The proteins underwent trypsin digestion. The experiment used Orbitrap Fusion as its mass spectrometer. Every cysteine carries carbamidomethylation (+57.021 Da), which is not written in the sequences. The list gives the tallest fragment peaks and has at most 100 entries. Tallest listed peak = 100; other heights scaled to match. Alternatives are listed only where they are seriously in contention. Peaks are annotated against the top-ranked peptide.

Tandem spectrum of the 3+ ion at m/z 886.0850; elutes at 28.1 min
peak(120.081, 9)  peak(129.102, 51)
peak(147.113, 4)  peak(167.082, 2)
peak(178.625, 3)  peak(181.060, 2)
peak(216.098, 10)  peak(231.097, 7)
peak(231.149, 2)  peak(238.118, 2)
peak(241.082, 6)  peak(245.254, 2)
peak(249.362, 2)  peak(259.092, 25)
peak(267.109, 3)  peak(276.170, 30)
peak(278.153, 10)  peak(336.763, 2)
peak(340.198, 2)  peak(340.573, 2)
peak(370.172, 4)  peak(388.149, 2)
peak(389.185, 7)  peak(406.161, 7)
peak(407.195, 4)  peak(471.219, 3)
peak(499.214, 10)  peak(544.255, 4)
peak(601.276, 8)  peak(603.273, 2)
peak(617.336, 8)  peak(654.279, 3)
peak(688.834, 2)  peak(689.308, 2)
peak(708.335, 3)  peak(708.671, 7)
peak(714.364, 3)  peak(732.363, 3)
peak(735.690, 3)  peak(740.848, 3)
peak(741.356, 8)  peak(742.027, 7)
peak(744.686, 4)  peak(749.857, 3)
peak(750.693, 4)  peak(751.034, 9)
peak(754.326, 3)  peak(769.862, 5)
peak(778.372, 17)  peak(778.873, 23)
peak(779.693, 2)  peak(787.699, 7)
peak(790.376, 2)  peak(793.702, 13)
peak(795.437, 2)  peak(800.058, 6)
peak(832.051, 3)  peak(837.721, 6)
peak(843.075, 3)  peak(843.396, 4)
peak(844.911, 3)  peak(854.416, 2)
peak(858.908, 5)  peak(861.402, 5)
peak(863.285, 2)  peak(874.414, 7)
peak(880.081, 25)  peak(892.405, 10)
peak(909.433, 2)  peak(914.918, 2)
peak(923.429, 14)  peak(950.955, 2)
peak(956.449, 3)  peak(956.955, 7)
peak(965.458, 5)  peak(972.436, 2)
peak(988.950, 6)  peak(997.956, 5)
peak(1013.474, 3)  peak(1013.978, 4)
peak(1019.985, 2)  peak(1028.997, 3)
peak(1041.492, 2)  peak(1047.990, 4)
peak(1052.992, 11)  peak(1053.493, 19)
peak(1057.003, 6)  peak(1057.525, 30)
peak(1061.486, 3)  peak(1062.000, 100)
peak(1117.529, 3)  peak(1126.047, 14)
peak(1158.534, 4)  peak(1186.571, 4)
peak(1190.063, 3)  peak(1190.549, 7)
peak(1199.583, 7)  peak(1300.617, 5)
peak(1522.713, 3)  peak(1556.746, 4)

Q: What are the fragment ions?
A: {"147.11": "y1", "278.15": "y2", "407.20": "y3", "544.26": "y4", "601.28": "y5", "714.36": "y6", "1158.53": "y10", "892.41": "y15^2", "956.45": "y16^2", "1013.47": "y17^2", "1062.00": "y18^2", "1126.05": "y19^2", "751.03": "y19^3", "1199.58": "y20^2", "800.06": "y20^3", "843.08": "y21^3", "259.09": "b2", "406.16": "b3", "749.86": "b12^2", "1057.00": "b18^2", "129.10": "y1-18", "389.19": "y3-18", "1052.99": "y18-18^2", "1053.49": "y18-17^2", "1117.53": "y19-17^2", "241.08": "b2-18", "388.15": "b3-18", "740.85": "b12-18^2", "1019.99": "b17-17^2", "1047.99": "b18-18^2", "231.10": "a2", "880.08": "precursor-18^3", "267.11": "internal HE", "276.17": "internal FK", "340.20": "internal KPN", "120.08": "Imm-F", "956.96": "y16^2 13C", "1013.98": "y17^2 13C"}

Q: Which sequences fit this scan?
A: EEFKPNKPRPCDVCGQLGHEMK, probability 0.99